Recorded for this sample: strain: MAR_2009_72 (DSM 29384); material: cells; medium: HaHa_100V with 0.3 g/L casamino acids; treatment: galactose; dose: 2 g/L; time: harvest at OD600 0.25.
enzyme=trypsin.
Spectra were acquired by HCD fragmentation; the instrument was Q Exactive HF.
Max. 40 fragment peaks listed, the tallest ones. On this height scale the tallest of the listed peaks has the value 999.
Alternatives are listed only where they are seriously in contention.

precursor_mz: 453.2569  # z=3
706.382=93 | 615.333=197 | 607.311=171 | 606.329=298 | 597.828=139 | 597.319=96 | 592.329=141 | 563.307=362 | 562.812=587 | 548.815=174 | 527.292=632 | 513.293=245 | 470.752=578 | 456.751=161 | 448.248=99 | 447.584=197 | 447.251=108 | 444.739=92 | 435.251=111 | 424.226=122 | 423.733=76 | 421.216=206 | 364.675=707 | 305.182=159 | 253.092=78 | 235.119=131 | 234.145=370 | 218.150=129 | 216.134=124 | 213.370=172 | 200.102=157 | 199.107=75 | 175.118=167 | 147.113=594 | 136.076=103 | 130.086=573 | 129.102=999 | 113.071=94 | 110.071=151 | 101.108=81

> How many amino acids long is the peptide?
Peptide length = 12 residues.

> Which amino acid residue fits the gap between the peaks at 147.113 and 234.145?
Delta = 87.032; match: serine (S) (residue mass 87.032).

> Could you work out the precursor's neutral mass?
Applying (m/z − 1.00728) × 3 yields 1356.749 Da.

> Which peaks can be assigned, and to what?
y1-H2O	129.102
b6²⁺	364.675
b9²⁺	527.292
y1	147.113
b10²⁺	562.812
b8²⁺	470.752
y1-NH3	130.086
y2	234.145
b11²⁺	606.329
b7²⁺	421.216
precursor-NH3³⁺	447.584
y3	305.182
y11-H2O²⁺	592.329
y2-H2O	216.134
precursor-H2O³⁺	447.251
b11-H2O²⁺	597.319
imm(K)	101.108

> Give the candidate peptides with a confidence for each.
RGNREDIVLASK
Assignment confidence: firm, 99%
Not ruled out: none found

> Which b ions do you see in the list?
b6, b7, b8, b9, b10 and b11.

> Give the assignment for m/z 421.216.
The signal at m/z 421.216 is annotated b7²⁺: the first 7 residues (RGNREDI), charge 2+.